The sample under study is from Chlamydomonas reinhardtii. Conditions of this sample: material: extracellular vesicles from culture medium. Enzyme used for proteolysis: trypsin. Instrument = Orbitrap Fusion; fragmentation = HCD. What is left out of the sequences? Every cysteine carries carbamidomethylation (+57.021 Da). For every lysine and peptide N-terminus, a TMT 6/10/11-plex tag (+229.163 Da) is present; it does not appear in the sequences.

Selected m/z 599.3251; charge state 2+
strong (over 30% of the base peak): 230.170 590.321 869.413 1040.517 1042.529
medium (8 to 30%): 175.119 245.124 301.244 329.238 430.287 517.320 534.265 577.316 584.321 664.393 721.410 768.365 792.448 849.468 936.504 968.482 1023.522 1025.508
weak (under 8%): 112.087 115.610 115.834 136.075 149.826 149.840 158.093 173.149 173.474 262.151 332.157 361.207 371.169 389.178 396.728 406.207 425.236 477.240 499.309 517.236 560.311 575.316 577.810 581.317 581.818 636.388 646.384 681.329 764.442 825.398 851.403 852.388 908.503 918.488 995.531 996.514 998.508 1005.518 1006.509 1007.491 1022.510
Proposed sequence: VTSFGAGSSR 99%
Calculated mass: 1196.6352 Da
Precursor error: +0.3 ppm
Cleavages seen: 9 of 9
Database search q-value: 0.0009
Protein: Uncharacterized protein (CHLRE_02g095125v5, A0A2K3E1T9)
Residues: 340-349
Taxon: Chlamydomonas reinhardtii
Measured neutral mass: 1196.636 Da
Residues whose order the peaks leave open: none
Assigned peaks: [(112.087, "imm R-NH3"), (158.093, "y1-NH3"), (175.119, "y1"), (230.170, "whole tag"), (245.124, "y2-NH3"), (262.151, "y2"), (301.244, "a1"), (329.238, "b1"), (332.157, "y3-NH3"), (389.178, "y4-NH3"), (406.207, "y4"), (430.287, "b2"), (477.240, "y5"), (499.309, "b3-H2O"), (517.236, "y6-NH3"), (517.320, "b3"), (534.265, "y6"), (590.321, "precursor-H2O^2"), (646.384, "b4-H2O"), (664.393, "b4"), (681.329, "y7"), (721.410, "b5"), (768.365, "y8"), (792.448, "b6"), (849.468, "b7"), (851.403, "y9-H2O"), (852.388, "y9-NH3"), (869.413, "y9"), (908.503, "a8"), (918.488, "b8-H2O"), (936.504, "b8"), (1005.518, "b9-H2O")]